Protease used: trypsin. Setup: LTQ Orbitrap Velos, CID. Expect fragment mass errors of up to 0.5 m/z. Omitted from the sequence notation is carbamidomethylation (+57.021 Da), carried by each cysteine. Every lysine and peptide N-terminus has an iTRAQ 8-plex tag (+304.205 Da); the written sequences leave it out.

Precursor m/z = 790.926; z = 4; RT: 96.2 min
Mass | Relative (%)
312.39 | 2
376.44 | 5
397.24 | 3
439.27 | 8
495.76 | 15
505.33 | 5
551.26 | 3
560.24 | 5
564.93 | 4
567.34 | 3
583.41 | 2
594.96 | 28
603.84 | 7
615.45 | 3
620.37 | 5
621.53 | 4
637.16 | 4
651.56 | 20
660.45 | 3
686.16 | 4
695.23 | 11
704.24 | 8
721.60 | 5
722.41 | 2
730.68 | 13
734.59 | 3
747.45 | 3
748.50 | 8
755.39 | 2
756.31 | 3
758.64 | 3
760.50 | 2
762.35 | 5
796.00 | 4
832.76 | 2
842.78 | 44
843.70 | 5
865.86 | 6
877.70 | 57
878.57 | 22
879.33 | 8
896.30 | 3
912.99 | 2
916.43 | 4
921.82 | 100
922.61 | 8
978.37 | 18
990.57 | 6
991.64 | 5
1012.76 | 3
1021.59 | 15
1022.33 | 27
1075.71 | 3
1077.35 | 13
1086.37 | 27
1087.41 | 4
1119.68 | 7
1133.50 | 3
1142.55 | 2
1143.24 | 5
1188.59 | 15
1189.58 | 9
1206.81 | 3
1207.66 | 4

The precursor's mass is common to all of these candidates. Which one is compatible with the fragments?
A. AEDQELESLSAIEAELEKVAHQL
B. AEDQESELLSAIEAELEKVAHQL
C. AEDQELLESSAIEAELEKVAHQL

Best fit: A
b and y ions with a match: 21 for A, 17 for B and 18 for C.

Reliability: 99%
What each peak is: 397.24 y3 +HQL, 567.34 y5 +VA, 842.78 y12++, 921.82 y14++ +SA, 978.37 y15++ +L, 1021.59 y16++ +S, 1086.37 y17++ +E, 376.44 b1 +A, 505.33 b2 +E, 620.37 b3 +D, 748.50 b4 +Q, 877.70 b5 +E, 439.27 b5++, 990.57 b6 +L, 495.76 b6++, 1119.68 b7 +E, 1206.81 b8 +S, 704.24 b10++ +LS, 796.00 b12++ +AI, 1077.35 y17-H2O++, 1188.59 b8-H2O, 730.68 b11-H2O++, 878.57 b5 M+1, 991.64 b6 M+1, 1189.58 b8-H2O M+1